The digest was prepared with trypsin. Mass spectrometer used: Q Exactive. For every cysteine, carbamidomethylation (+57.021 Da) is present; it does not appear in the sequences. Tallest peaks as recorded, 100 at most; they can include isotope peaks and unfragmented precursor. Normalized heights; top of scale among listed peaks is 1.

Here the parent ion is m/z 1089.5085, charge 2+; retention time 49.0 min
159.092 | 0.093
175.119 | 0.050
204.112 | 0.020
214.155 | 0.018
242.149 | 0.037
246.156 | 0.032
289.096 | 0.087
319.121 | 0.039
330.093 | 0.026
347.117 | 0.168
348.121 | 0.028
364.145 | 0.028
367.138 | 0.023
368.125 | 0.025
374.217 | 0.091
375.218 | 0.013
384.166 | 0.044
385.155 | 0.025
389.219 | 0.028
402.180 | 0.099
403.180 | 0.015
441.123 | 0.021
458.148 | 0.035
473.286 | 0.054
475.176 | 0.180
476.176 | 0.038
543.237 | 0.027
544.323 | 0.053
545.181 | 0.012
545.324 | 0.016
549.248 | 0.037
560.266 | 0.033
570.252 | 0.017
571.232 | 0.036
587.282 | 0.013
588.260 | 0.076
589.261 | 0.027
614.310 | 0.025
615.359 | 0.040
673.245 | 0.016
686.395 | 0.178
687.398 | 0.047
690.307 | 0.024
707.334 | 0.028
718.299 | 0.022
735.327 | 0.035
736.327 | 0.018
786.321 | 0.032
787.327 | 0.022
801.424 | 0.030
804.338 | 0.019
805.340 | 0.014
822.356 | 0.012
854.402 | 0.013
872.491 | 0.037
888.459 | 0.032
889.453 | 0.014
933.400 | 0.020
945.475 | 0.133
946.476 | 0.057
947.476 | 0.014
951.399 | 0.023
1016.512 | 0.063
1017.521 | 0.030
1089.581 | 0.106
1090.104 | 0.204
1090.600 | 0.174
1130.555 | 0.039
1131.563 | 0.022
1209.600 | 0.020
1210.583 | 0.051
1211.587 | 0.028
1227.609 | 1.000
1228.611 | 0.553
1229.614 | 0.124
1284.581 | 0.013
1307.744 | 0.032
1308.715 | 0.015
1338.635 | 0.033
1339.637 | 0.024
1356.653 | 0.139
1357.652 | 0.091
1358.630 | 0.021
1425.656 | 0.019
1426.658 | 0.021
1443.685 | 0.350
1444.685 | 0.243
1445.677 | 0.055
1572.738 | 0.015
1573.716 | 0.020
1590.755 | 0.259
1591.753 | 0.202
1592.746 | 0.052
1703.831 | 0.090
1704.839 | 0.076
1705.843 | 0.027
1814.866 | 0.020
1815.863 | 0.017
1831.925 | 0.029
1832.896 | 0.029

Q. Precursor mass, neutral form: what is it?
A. The value is 2177.002 Da, the product of (m/z − 1.00728) and 2.

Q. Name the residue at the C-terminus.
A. Residue: arginine (R).

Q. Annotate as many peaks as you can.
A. y1 +R (175.119), y2 +A (246.156), y3 +Q (374.217), y4 +V (473.286), y5 +A (544.323), y6 +A (615.359), y7 +A (686.395), y8 +D (801.424), y9 +S (888.459), y10 +G (945.475), y11 +A (1016.512), y12 +N (1130.555), y13 +P (1227.609), y13^2 (614.310), y14 +E (1356.653), y15 +S (1443.685), y16 +F (1590.755), y17 +L (1703.831), b2 +WC (347.117), b3 +Q (475.176), b4 +L (588.260), b5 +F (735.327), b6 +S (822.356), b7 +E (951.399), y13-18 (1209.600), y13-17 (1210.583), y14-18 (1338.635), y15-18 (1425.656), y15-17 (1426.658), y16-18 (1572.738), y16-17 (1573.716), y18-17 (1814.866), b3-17 (458.148), b4-18 (570.252), b4-17 (571.232), b5-17 (718.299), b7-18 (933.400), a2 (319.121), a4 (560.266), a5 (707.334), internal QL-28 (214.155), internal QL (242.149), internal CQ (289.096), internal QLF (389.219), internal CQL (402.180), internal CQLF (549.248), imm(W) (159.092), b2 iso1 (348.121), y3 iso1 (375.218), internal CQL iso1 (403.180), b3 iso1 (476.176), y5 iso1 (545.324), b4 iso1 (589.261), y7 iso1 (687.398), b5 iso1 (736.327), y10 iso1 (946.476), y10 iso2 (947.476), y11 iso1 (1017.521), y12 iso1 (1131.563), y13-17 iso1 (1211.587), y13 iso1 (1228.611), y13 iso2 (1229.614), y14-18 iso1 (1339.637), y14 iso1 (1357.652), y15 iso1 (1444.685), y15 iso2 (1445.677), y16 iso1 (1591.753), y16 iso2 (1592.746), y17 iso1 (1704.839), y17 iso2 (1705.843), y18-17 iso1 (1815.863)

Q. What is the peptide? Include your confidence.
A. WCQLFSEPNAGSDAAAVQAR [99%]

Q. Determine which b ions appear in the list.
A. b2, b3, b4, b5, b6 and b7.

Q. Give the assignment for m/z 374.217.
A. At m/z 374.217 the ion is y3, which denotes the last 3 residues (QAR), charge 1+.

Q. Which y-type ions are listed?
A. y1, y2, y3, y4, y5, y6, y7, y8, y9, y10, y11, y12, y13, y14, y15, y16 and y17.